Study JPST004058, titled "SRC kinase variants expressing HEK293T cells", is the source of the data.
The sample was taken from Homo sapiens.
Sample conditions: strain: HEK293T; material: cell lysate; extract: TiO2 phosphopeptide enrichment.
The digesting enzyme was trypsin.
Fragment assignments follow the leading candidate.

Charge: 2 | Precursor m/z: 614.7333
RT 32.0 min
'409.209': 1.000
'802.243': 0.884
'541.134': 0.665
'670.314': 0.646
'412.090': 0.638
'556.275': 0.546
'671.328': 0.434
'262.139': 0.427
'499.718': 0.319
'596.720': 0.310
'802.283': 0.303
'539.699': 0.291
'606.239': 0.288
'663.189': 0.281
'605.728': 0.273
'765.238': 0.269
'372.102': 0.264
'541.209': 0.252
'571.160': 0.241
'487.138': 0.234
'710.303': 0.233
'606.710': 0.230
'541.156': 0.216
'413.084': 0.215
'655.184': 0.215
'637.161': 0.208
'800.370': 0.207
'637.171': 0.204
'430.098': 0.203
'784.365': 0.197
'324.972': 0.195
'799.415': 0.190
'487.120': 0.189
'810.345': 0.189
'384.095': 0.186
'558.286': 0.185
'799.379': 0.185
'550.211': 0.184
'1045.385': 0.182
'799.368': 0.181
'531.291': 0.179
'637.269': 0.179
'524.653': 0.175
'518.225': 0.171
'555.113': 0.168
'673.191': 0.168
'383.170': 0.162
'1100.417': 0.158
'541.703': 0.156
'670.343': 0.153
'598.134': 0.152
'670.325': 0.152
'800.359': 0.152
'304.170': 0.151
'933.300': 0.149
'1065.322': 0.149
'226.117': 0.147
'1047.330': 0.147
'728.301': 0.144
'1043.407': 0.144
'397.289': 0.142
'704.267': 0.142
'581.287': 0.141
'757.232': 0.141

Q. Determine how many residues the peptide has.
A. Residue count: 9.

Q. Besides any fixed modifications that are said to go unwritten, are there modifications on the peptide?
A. Yes, the peptide has phosphorylation on Y3.

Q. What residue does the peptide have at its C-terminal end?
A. K, lysine.

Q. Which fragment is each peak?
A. 262.139 (y2), 409.209 (y3), 412.090 (b3-H2O), 430.098 (b3), 487.120 (int Y(ph)EN), 541.134 (b4-H2O), 541.209 (y8-H2O 2+), 541.703 (y8-NH3 2+), 550.211 (y8 2+), 556.275 (y4), 605.728 (precursor-H2O 2+), 655.184 (b5-H2O), 670.325 (y5), 673.191 (b5), 799.368 (y6), 802.243 (b6-H2O), 1065.322 (b8-NH3)

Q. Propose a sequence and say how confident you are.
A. EGY(ph)ENFFDK (prob. 99%)

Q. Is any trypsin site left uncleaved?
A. None were missed.

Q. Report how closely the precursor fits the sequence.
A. Error in ppm: +2.9 (calculated m/z 614.7315).